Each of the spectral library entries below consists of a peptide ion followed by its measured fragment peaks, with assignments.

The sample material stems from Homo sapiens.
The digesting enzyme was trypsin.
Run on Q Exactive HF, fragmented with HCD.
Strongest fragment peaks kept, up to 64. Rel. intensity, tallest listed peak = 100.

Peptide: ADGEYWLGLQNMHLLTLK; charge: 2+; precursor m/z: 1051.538
147.113 7 y1
159.091 8 immonium W
187.071 8 b2
211.416 24
217.136 5
229.119 8
244.092 6 b3
260.195 7 y2
276.171 6
302.098 16 internal-DGE
328.187 8
348.189 7
350.142 27
361.244 8 y3
373.137 23 b4
457.231 6
465.164 10 internal-DGEY
474.328 10 y4
508.213 9
514.196 8
518.182 6 b5-18
536.207 20 b5
681.312 8
694.276 6
704.270 6 b6-18
722.276 17 b6
724.469 8 y6
794.394 19
835.357 7 b7
877.527 7
907.479 24
969.547 8 y8
1089.593 8
1097.619 10 y9
1103.591 17
1121.626 9
1210.698 8 y10
1267.721 100 y11
1370.752 35
1371.774 17
1380.808 49 y12
1566.876 19 y13
Est. probability: 99%

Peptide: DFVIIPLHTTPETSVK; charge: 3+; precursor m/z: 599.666
129.102 16 y1-18
130.065 3
130.086 6 y1-17
133.043 14
136.076 18
146.027 3
147.112 13 y1
159.091 4
169.133 5
173.128 11
175.086 10
175.119 10
179.038 3
183.149 12 internal-IP-28
185.165 17 internal-VI-28
192.015 10
197.127 4
199.107 5 internal-TP
199.180 10 internal-II-28
201.124 5
205.977 3
209.971 4
210.024 12
211.009 17
211.144 5 internal-IP
213.159 18 internal-VI
217.097 3
227.101 10 internal-PE
227.176 4 internal-II
235.108 100 a2
251.152 3 internal-LH
263.073 3
263.103 50 b2
303.549 3
322.890 3
326.172 4
362.171 11 b3
386.962 4
388.007 3
491.256 13 y9-18^2
491.749 5 y9-17^2
500.259 36 y9^2
504.789 4
550.292 5
561.805 16
562.314 10
596.320 14 y11-18^2
605.329 37 y11^2
660.356 18 y6
661.870 14 y12^2
761.403 9 y7
809.449 37
859.436 4
862.450 22 y8
886.371 3
908.512 22
969.460 3
999.512 17 y9
1000.497 5
1011.560 11
1039.562 18
1040.546 3
1100.518 3
1209.636 19 y11
Est. probability: 99%

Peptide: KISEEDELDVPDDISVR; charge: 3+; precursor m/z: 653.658
134.993 3
136.076 42
143.117 12
147.113 7
157.134 16
171.112 7
175.119 20 y1
185.091 6
185.129 7
187.107 4
201.123 7
207.113 33
213.086 9
215.139 3
229.116 5
235.107 33
242.149 7
244.165 8
248.160 8
249.159 11
286.667 21
328.112 9 internal-PDD
344.182 10
348.191 6
361.219 8 y3
401.209 41 y7^2
474.304 25 y4
572.323 6
581.308 7
589.329 29 y5
599.334 11
611.303 10
666.843 6
682.345 13
687.352 4
702.327 7 b6
704.356 31 y6
712.403 7
723.348 3
726.397 4
752.355 7
758.374 7
759.350 9
760.371 4
781.399 3
797.371 28
801.411 100 y7
803.400 10
828.915 7
829.395 3
831.373 24 b7
893.456 3
905.431 25
944.456 4 b8
960.430 32
966.425 10
967.435 12
1015.499 7 y9
1033.525 10
1041.476 4 b9-18
1059.484 49 b9
1073.519 21
1144.542 8
1158.558 4 b10
Est. probability: 99%